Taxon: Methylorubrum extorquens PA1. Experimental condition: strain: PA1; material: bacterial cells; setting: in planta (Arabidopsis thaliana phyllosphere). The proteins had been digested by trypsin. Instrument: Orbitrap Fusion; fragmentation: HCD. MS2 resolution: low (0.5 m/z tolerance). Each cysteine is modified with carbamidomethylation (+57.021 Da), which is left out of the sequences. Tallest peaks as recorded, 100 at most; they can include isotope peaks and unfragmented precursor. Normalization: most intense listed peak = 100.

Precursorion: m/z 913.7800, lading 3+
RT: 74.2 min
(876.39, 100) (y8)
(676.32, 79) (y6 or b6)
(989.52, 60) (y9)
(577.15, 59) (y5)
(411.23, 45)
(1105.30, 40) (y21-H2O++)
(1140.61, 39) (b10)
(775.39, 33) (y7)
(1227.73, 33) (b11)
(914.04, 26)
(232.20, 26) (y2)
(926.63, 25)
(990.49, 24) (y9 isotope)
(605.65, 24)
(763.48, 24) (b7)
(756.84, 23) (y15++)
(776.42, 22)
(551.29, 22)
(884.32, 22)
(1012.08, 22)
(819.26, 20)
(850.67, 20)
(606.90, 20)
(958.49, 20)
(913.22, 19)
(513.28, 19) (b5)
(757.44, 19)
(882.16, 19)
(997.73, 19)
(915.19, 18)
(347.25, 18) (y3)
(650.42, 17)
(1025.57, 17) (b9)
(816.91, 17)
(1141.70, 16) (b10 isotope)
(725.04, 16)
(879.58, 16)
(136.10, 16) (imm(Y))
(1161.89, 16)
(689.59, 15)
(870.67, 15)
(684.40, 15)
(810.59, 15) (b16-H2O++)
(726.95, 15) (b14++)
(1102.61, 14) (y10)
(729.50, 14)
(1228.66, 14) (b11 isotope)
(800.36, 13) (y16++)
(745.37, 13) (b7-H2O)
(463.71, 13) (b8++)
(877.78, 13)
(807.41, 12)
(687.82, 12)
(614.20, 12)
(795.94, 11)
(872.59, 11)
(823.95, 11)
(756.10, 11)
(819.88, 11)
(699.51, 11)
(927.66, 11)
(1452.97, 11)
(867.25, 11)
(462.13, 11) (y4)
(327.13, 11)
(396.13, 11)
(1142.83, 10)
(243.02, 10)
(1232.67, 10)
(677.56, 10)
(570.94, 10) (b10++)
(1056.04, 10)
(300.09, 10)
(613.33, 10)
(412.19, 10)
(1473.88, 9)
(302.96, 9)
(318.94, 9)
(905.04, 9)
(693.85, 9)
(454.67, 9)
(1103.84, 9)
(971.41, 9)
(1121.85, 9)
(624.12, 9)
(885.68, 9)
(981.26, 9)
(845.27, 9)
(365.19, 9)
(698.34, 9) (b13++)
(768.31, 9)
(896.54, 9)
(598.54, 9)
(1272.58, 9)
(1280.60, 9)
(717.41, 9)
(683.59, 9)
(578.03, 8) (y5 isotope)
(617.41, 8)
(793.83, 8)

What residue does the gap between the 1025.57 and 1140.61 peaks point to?
The spacing comes out at 115.04. That corresponds to aspartate (D), residue mass 115.03.

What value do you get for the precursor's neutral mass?
It comes to 2738.318 Da, via (m/z − 1.00728) × 3.

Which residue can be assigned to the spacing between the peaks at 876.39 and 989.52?
With a residue mass of 113.08, leucine or isoleucine (L/I) matches the gap of 113.13.

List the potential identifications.
RGGEIYSYVDSPAGGQIITVVDDDGR, 0.99

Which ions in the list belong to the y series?
y2, y3, y4, y5, y7, y8, y9, y10, y15 and y16.

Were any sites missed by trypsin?
Uncut after R1; total 1.